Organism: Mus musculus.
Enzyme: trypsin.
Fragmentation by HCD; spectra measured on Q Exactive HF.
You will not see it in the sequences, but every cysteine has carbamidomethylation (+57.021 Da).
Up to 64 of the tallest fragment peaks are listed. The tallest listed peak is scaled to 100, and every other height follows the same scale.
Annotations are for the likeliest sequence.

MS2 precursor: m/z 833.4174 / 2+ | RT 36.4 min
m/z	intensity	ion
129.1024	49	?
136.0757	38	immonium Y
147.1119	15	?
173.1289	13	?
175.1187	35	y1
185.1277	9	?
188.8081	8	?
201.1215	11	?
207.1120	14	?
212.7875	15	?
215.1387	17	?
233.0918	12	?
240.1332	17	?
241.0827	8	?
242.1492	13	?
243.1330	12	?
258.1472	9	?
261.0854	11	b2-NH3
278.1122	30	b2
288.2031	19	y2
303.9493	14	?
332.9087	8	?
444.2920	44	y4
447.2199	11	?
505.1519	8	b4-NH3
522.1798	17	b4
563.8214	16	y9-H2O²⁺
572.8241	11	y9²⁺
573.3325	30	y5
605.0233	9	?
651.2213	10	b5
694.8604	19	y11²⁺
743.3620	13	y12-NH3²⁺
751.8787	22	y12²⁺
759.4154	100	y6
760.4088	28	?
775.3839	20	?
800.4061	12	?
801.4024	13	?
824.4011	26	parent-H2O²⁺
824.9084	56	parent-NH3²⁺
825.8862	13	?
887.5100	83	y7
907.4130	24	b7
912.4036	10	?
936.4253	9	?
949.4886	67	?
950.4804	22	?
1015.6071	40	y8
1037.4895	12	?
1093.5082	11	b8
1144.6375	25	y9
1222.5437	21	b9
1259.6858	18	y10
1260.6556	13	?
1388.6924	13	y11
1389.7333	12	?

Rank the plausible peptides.
YNEDEKKWEGVLR
Confidence in the match: 99%
Close rivals: none